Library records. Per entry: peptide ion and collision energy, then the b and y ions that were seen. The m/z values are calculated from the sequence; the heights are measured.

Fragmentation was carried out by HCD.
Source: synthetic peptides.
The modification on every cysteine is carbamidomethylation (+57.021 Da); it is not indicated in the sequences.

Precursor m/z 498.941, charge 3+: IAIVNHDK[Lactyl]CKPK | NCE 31
147.113	46	y1
185.128	92	b2
244.166	100	y2
298.213	9	b3
372.261	8	y3
382.208	1	b7²⁺
482.267	59	b8²⁺
492.750	11	y7²⁺
599.306	2	y9²⁺
655.848	15	y10²⁺
674.856	42	b11²⁺
1197.604	1	y9
1348.704	1	b11

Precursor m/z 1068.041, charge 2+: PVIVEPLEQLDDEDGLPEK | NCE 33
147.113	17	y1
197.128	100	b2
310.213	68	b3
373.208	69	y3
409.281	16	b4
538.324	15	b5
543.314	13	y5
1017.437	11	y9

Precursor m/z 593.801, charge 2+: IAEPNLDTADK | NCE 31
147.113	100	y1
185.128	95	b2
262.140	16	y2
275.129	2	y5²⁺
314.171	20	b3
434.225	30	y4
437.219	22	y8²⁺
549.251	21	y5
662.336	9	y6
753.378	23	b7
776.378	4	y7
873.431	34	y8
1002.474	10	y9